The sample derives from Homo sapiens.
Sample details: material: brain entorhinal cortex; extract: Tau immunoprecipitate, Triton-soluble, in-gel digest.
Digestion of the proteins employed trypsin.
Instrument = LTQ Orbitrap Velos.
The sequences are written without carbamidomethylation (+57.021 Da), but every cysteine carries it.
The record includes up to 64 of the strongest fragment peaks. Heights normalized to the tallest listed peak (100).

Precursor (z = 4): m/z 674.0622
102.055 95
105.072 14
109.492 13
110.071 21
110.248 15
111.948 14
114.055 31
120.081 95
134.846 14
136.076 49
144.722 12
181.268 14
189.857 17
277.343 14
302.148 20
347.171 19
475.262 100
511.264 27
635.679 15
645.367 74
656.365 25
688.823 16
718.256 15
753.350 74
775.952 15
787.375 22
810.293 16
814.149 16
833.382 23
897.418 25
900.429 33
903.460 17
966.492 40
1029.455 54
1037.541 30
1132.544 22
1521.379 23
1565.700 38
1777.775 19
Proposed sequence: (+42.01)-AEPRQEFEVM(+15.99)EDHAGTYGLGDRK
Certainty: highly likely, 85%
Lower-ranked matches: none found
Cleavages seen: 9 of 22
From protein: Microtubule-associated protein tau (MAPT, P10636)
Residues: 2-24
Order taken from the database: E2-E6, M10-H13, G15-Y17, G18-L19, G20-K23
Annotation:
ion	m/z
imm E	102.055
imm H	110.071
b(1)	114.055
imm F	120.081
imm Y	136.076
y(4)	475.262
int. EPRQ	511.264
y(6)	645.367
b(6)	753.350
int. PRQEFE	787.375
y(16)++	897.418
b(7)	900.429
y(9)	966.492
b(8)	1029.455
y(10)	1037.541
y(14)	1565.700